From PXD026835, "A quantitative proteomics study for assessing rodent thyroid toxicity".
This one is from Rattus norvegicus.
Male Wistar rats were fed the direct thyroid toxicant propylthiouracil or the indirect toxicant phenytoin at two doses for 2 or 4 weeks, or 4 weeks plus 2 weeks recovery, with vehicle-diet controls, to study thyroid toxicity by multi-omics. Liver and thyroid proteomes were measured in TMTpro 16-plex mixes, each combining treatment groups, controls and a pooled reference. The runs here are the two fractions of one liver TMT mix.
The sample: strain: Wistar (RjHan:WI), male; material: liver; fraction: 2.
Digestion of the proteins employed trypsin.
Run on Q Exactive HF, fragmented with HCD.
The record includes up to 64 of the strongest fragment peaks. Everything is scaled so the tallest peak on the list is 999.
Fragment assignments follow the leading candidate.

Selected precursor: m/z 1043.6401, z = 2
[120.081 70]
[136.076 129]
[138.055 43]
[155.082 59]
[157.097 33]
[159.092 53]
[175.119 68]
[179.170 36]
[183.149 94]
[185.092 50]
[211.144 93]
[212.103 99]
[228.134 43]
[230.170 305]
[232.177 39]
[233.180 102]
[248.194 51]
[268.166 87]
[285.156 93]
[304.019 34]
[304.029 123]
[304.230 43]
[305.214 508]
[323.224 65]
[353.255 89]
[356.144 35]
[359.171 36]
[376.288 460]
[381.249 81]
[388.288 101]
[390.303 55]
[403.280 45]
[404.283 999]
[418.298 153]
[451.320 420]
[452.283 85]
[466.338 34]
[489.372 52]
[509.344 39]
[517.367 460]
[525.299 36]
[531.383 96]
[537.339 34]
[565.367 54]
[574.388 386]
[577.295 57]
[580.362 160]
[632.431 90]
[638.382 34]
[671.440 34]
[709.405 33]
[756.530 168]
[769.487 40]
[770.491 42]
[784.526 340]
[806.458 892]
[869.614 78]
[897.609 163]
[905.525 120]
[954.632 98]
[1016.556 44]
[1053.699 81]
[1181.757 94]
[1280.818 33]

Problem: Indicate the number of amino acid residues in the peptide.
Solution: The peptide is 14 residues long.

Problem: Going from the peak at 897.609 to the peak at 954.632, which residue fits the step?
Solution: The gap equals 57.023 and corresponds to glycine (G), which has a residue mass of 57.021.

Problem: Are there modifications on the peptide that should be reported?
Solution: Yes, report a TMTpro tag on the N-terminus and a TMTpro tag on K14.

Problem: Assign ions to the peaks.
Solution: 451.320 y1+ | 580.362 y2+ | 709.405 y3+ | 806.458 y4+ | 905.525 y5+ | 404.283 b1+ | 517.367 b2+ | 574.388 b3+ | 671.440 b4+ | 784.526 b5+ | 897.609 b6+ | 954.632 b7+ | 1053.699 b8+ | 1181.757 b9+ | 1280.818 b10+ | 1016.556 y6-NH3+ | 376.288 a1+ | 489.372 a2+ | 756.530 a5+ | 869.614 a6+ | 155.082 internal GP | 157.097 internal GV | 183.149 internal PL-CO | 211.144 internal PL | 228.134 internal VQ | 268.166 internal LGP | 285.156 internal GVQ | 356.144 internal PEE | 381.249 internal LGPL | 305.214 intact tag

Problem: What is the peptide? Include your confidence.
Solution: (tmtpro)-VLGPLIGVQVPEEK(tmtpro)
Assignment confidence: 0.99

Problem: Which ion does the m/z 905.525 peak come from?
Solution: Assignment for m/z 905.525: y5+, i.e. the last 5 residues (VPEEK), charge 1+.